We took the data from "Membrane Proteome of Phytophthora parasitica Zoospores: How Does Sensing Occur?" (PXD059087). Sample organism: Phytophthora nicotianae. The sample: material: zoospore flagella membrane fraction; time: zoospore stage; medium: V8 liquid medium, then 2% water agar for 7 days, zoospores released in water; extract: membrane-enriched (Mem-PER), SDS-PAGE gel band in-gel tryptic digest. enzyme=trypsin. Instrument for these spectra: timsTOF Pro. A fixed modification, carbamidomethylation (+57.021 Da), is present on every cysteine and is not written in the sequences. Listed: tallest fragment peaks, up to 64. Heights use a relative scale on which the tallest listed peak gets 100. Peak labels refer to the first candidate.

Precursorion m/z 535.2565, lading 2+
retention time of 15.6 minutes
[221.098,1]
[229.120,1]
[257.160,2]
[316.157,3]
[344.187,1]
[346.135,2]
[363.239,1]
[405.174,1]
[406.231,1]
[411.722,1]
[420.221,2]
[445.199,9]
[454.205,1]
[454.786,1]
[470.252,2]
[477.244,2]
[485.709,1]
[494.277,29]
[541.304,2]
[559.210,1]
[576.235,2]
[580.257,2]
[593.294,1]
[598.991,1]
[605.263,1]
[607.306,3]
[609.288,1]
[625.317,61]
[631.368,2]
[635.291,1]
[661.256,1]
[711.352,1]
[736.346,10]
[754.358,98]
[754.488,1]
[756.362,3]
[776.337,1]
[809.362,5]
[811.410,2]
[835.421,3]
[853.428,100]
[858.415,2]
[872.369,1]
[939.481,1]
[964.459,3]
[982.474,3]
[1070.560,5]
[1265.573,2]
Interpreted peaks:
- y4, 494.277
- y5, 625.317
- y6, 754.358
- y7, 853.428
- y8, 982.474
- b3, 316.157
- b4, 445.199
- b5, 576.235
- y2-NH3, 257.160
- y3-NH3, 420.221
- y4-NH3, 477.244
- y6-H2O, 736.346
- y7-H2O, 835.421
- y8-H2O, 964.459
- internal-EV, 229.120
Likeliest peptide: SEVEMGYVR [almost certain]
Mods: none
Elemental formula: C45H72N12O16S
Calculated mass: 1068.4910 Da
Error: +7.0 ppm
Bonds covered: 5 of 8
Residues whose order the peaks leave open: G6-R9